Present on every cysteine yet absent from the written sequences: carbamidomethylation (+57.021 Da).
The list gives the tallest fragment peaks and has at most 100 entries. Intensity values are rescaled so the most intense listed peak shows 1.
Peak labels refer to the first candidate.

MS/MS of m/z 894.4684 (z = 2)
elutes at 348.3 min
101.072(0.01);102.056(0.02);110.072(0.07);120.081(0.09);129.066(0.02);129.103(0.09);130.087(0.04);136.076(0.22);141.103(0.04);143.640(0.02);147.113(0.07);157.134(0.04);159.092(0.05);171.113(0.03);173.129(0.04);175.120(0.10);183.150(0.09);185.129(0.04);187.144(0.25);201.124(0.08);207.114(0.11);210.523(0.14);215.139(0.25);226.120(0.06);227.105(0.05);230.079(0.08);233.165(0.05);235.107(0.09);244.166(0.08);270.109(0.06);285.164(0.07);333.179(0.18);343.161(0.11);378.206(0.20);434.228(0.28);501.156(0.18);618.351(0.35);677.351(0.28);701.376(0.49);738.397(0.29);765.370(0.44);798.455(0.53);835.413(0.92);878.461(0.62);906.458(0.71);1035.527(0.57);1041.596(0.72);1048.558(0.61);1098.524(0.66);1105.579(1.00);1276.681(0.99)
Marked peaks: y1 at 147.11; y3 at 333.18; y4 at 434.23; y6 at 618.35; y7 at 765.37; y8 at 878.46; y10 at 1048.56; y11 at 1105.58; b2 at 215.14; b3 at 378.21; y1-H2O at 129.10; y1-NH3 at 130.09; y11-CH4SO at 1041.60; y16-NH3++ at 835.41; a2 at 187.14; AL-CO internal at 157.13; GL internal at 171.11; AL internal at 185.13; YA-CO internal at 207.11; YA internal at 235.11; immonium F at 120.08; immonium Y at 136.08
Candidate sequences: {"TLYASFGGLLM[Oxidation]ALTADK": "high, 99%"}
Mods: oxidation on M11
Theoretical neutral mass: 1786.9175 Da
Mass error: +2.6 ppm
Explained intensity: 53%
Bonds covered: 10 of 16
Protein match: DNA-directed RNA polymerases I, II, and III subunit RPABC3 (BN1205_021800, B9PG74)
Location: 106-122

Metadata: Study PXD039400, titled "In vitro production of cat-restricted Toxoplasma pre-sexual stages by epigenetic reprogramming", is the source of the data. Organisms in this study: Homo sapiens and Toxoplasma gondii RH. Experimental condition: strain: RH AP2XII-1 mAID / AP2XI-2 mAID; material: infected human foreskin fibroblast cells; genotype: AP2XII-1 and AP2XI-2 conditional double knockdown (auxin-inducible degron); treatment: indole-3-acetic acid (AP2 depletion); time: 48 h; medium: DMEM with 10% fetal bovine serum. The sample was digested using trypsin. The experiment used Q Exactive HF as its mass spectrometer.